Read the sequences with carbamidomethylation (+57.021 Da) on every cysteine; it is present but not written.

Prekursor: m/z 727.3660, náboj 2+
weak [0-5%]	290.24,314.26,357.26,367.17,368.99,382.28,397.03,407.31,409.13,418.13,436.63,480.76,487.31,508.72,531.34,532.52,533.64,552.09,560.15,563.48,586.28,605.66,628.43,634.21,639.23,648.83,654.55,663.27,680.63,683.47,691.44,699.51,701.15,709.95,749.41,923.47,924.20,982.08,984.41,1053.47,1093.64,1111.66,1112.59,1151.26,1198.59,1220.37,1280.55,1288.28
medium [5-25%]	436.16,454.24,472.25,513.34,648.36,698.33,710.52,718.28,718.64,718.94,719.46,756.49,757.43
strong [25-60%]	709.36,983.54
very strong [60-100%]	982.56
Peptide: TGPSEPEPAGEVKR
Confidence: 99%
Other possibilities: none
Molecular formula: C61H100N18O23
Calculated mass: 1452.7209 Da
Error: -2.4 ppm
Share of listed intensity explained: 57%
Bond coverage: 6 of 13
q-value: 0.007
Species: Prymnesium parvum
Precursor neutral mass: 1452.717 Da
Order not shown by the fragments: T1-G2, P6-E7, P8-G10, E11-R14
Matched peaks:
982.56  y9
983.54  y9 13C
756.49  y7
454.24  b5-H2O
648.36  y12^2
472.25  b5
513.34  y4-H2O
718.28  prec-H2O^2
757.43  y7 13C
698.33  b7
1111.66  y10
1093.64  y10-H2O
699.51  b7 13C
1198.59  y11
923.47  b10
1112.59  y10 13C
531.34  y4

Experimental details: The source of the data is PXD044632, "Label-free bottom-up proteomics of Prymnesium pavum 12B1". The sample material stems from Prymnesium parvum. Experimental condition: strain: 12B1; material: lyophilized cell pellet; extract: tryptic peptides (urea/SDS lysate). Proteins were subjected to digestion with trypsin. The spectra come from Orbitrap Fusion, and fragmentation was by CID. The fragment scans are low resolution (about ±0.5 m/z).